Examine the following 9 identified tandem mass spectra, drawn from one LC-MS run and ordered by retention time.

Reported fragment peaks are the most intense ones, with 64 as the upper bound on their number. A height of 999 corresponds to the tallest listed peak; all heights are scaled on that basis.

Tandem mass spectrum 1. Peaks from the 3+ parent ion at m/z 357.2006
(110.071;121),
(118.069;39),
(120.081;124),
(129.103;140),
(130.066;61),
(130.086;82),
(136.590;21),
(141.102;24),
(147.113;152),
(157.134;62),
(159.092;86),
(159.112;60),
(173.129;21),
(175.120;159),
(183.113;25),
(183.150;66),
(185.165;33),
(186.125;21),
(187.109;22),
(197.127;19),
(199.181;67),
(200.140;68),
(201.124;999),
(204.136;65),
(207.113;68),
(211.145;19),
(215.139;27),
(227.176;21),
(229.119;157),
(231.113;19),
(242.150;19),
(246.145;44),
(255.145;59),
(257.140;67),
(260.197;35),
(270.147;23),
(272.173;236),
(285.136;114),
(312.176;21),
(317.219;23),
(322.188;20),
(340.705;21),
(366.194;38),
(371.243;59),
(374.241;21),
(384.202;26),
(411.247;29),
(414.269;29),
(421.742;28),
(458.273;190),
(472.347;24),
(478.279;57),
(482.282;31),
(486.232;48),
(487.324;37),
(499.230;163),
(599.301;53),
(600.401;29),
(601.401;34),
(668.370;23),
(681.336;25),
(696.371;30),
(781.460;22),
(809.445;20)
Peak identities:
110.07	Imm-H
120.08	Imm-F
136.59	y2 2+
175.12	y1
186.13	y3 2+
255.15	y2-NH3
257.14	a2
272.17	y2
285.14	b2
366.19	b3-H2O
371.24	y3
384.20	b3
458.27	y4
499.23	b4
668.37	y6-H2O
681.34	b6-H2O
Match: HFVDISVPR (99%)
Modifications: none

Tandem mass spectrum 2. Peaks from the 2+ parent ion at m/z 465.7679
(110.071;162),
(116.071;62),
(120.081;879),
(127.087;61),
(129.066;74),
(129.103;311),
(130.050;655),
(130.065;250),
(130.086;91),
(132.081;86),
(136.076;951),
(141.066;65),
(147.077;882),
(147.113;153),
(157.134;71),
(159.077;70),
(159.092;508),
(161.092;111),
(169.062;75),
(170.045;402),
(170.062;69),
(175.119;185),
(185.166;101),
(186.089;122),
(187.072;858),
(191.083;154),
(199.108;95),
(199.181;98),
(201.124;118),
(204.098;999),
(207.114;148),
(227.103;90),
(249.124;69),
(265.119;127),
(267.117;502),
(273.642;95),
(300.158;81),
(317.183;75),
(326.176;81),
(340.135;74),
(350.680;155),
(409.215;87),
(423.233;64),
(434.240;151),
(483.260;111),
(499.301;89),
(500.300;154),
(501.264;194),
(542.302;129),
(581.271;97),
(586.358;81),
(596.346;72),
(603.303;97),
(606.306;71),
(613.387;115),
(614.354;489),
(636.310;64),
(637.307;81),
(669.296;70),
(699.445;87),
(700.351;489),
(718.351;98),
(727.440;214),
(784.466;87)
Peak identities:
129.07	y1-H2O
130.05	y1-NH3
147.08	y1
186.09	y2-H2O
187.07	y2-NH3
199.11	b2-NH3
204.10	y2
300.16	y3-NH3
317.18	y3
483.26	b5-H2O
501.26	b5
586.36	a6
596.35	b6-H2O
614.35	b6
699.45	a7
727.44	b7
784.47	b8
Match: KSVADILGQ (99%)
Modifications: none

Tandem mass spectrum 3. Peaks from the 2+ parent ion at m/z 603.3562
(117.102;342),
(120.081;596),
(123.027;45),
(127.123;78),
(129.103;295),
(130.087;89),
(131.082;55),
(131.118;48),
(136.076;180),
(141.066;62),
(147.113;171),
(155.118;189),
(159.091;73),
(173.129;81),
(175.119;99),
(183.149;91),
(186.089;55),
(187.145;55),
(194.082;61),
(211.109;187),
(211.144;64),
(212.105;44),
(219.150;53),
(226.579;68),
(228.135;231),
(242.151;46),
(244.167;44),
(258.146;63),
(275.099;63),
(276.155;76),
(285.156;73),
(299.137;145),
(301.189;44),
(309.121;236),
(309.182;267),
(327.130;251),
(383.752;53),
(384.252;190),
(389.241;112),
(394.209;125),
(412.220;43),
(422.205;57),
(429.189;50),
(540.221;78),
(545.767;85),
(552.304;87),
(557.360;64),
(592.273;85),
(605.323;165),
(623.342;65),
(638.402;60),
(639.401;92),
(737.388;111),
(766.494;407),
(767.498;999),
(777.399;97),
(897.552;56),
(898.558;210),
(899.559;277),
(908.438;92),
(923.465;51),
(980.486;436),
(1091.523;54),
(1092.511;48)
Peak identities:
129.10	y1-H2O
130.09	y1-NH3
141.07	a2
147.11	y1
212.11	a3
299.14	a4
301.19	y3
309.12	b4-H2O
327.13	b4
383.75	y7 2+
422.21	b5-H2O
766.49	y7
Match: [-17.0265]-QGASIPLVRPGK (90%)
Modifications: cyclisation to pyroglutamate on the N-terminus

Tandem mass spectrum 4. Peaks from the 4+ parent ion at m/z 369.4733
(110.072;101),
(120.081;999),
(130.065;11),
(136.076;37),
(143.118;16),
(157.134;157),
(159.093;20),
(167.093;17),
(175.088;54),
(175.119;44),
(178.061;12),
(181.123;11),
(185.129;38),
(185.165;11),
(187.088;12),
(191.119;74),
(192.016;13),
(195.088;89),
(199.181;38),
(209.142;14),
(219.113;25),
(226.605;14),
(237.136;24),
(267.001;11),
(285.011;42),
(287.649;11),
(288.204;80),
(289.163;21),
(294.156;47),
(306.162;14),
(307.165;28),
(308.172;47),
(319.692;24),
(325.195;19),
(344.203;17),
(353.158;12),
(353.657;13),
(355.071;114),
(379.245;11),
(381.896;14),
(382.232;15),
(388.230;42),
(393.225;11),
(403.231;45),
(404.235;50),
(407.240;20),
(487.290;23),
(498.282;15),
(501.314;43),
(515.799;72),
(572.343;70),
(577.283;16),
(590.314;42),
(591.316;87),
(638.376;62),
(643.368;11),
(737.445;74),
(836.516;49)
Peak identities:
110.07	Imm-H
120.08	Imm-F
157.13	int. AI-CO
167.09	int. GH-CO
175.12	y1
185.13	int. AI
191.12	a2
195.09	int. GH
209.14	int. HV-CO
219.11	b2
237.14	int. HV
289.16	y2
294.16	int. GHV
308.17	int. IGH
319.69	y5 2+
325.20	y8 3+
344.20	y9 3+
381.90	y10 3+
382.23	y10 3+ isotope
388.23	y3
393.23	int. GHVV
407.24	int. IGHV
487.29	y8 2+
501.31	y4
515.80	y9 2+
572.34	y10 2+
638.38	y5
737.45	y6
836.52	y7
Match: FAIIGHVVHLVNR (99%)
Modifications: none

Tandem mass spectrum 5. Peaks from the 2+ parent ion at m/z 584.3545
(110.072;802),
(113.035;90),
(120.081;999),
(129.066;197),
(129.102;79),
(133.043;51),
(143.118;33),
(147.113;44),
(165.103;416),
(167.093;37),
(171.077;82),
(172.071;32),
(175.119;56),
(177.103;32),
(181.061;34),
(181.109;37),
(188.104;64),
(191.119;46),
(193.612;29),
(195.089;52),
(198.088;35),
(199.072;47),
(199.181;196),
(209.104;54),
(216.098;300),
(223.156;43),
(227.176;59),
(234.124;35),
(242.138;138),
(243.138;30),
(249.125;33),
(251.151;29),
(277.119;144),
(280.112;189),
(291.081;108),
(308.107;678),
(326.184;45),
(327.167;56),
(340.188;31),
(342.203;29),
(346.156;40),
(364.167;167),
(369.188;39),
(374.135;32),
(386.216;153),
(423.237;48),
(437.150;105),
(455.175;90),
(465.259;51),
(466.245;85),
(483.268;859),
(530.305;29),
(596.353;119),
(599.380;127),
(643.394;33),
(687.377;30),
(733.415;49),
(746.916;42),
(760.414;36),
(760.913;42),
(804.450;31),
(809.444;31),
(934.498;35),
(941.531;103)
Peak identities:
129.10	y1-H2O
147.11	y1
199.18	a2
227.18	b2
342.20	b3
599.38	y5
941.53	y8
Match: LLDQVPELIK (90%)
Modifications: none
Likely co-fragmented peptide: TNFGIGHSIKDLLEAHIPPGGR (4+, m/z 583.07): y1 175.12, b2 216.10, y4 386.22, y5 483.27, y6 596.35, y7 733.42, y8 804.45

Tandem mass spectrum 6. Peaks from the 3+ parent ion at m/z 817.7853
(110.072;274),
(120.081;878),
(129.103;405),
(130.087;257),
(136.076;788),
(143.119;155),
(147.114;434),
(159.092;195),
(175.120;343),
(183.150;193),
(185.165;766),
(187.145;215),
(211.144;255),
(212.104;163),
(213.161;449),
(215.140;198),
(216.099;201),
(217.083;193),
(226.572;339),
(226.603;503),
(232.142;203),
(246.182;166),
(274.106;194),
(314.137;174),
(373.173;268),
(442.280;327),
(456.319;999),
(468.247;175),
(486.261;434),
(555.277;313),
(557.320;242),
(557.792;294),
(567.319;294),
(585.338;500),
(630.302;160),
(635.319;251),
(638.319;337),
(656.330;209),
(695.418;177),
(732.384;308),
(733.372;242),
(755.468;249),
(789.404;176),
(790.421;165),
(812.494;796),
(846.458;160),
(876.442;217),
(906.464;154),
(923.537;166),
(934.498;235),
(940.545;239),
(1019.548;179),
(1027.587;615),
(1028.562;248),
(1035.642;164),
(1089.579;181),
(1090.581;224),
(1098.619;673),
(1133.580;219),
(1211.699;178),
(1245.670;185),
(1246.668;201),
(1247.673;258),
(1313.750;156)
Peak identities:
129.10	y1-H2O
130.09	y1-NH3
147.11	y1
185.17	a2
213.16	b2
246.18	y2
274.11	int. SEG
314.14	int. PES
373.17	int. VSEG
456.32	y4
468.25	b5-H2O
486.26	b5
555.28	int. PESIQ
567.32	b6-H2O
656.33	int. PESIQT
755.47	y7
812.49	y8
923.54	y9-NH3
940.55	y9
1027.59	y10
1098.62	y11
1211.70	y12
Match: IVSEGVPESIQTLASQGGIEPLVK (90%)
Modifications: none

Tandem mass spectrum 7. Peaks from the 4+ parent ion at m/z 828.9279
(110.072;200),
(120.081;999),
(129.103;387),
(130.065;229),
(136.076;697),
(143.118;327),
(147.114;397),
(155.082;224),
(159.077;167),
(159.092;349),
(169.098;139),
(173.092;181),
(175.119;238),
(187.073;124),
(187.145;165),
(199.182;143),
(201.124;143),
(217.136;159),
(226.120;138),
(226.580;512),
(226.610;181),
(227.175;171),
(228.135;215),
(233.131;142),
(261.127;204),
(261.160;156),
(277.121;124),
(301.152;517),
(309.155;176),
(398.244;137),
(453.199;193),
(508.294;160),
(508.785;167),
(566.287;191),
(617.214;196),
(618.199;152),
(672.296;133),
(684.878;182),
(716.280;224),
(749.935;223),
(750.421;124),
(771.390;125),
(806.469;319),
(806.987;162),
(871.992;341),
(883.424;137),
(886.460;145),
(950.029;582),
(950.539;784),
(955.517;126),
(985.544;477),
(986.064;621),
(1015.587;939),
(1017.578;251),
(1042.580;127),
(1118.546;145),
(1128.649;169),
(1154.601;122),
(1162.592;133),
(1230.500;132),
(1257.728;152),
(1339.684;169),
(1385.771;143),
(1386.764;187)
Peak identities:
110.07	Imm-H
159.08	a2
175.12	y1
187.07	b2
228.14	int. AGV
261.16	y7 3+
508.29	y9 2+
617.21	b6
684.88	y12-NH3 2+
716.28	b7
749.94	y13 2+
806.47	y14 2+
871.99	y15 2+
950.03	y17 2+
950.54	y17 2+ isotope
985.54	y18 2+
1015.59	y9
1128.65	y10
1230.50	b13
1257.73	y11
1385.77	y12
1386.76	y12 isotope
Match: ADGDEEVSAANGNIAGVMLLQELPHLSHLGVR (90%)
Modifications: none

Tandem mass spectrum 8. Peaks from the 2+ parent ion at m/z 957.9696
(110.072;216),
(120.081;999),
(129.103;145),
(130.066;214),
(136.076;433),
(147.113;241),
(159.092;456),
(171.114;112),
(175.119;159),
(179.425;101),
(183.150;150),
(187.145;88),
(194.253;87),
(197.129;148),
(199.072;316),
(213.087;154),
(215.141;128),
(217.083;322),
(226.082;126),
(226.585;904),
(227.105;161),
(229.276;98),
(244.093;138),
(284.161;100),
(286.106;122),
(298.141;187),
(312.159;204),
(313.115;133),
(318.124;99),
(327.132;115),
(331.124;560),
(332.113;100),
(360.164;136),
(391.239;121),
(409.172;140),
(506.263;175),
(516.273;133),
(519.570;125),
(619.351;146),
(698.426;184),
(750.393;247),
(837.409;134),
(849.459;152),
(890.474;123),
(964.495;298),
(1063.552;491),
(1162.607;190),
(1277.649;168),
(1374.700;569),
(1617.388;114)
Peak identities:
129.10	y1-H2O
147.11	y1
298.14	b3
313.12	int. SEN-H2O
327.13	int. NPD
331.12	int. SEN
391.24	y3
409.17	b4-H2O
506.26	y4
619.35	y5
750.39	y6
849.46	y7
964.50	y8
1063.55	y9
1162.61	y10
1277.65	y11
1374.70	y12
Match: [-17.0265]-QVSENPDVVDVMLDLMK (99%)
Modifications: cyclisation to pyroglutamate on the N-terminus

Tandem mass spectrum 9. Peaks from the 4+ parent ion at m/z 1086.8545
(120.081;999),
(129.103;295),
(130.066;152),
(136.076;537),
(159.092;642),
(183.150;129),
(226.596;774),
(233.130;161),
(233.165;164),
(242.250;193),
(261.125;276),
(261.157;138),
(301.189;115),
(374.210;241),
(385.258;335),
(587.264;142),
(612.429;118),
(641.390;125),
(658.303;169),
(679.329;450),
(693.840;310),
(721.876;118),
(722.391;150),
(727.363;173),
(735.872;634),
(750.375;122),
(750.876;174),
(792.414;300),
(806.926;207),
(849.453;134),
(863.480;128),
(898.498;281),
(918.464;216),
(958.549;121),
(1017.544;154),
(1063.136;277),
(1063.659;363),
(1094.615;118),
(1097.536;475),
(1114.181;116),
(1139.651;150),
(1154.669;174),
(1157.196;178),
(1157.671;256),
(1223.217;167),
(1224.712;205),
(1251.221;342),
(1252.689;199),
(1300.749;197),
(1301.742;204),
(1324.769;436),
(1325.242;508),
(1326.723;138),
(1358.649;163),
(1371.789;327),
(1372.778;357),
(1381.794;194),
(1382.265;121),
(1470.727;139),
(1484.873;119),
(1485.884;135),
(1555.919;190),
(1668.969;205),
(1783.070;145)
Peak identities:
120.08	Imm-F
136.08	Imm-Y
159.09	Imm-W
233.13	int. PY-CO
261.13	int. PY
374.21	int. LPY
385.26	y3
612.43	y5
679.33	b12 2+
727.36	b13-NH3 2+
735.87	b13 2+
792.41	b14 2+
1063.14	y19 2+
1097.54	b10
1157.20	y21 2+
1251.22	y23 2+
1300.75	y11
1301.74	y11 isotope
1324.77	y24 2+
1371.79	y12
1372.78	y25-NH3 2+
1470.73	b13
1484.87	y13
1485.88	y27-NH3 2+
1555.92	y14
1668.97	y15
Match: EGENPMKTPLPYIIIFGMSTPFVILAIAFANGWIKVPIR (90%)
Modifications: none

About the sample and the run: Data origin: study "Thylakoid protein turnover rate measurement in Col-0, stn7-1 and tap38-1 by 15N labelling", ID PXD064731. The material is from Arabidopsis thaliana. Thylakoid proteins reduced (TCEP), alkylated (iodoacetamide), trypsin in-solution digest, C18 desalting; nano-LC (Ultimate 3000, PepMap C18) on Orbitrap Exploris 240 with a long acetonitrile gradient; 15N metabolic labelling for turnover. Digestion: trypsin. Spectra were acquired by HCD fragmentation; the instrument was Orbitrap Exploris 240.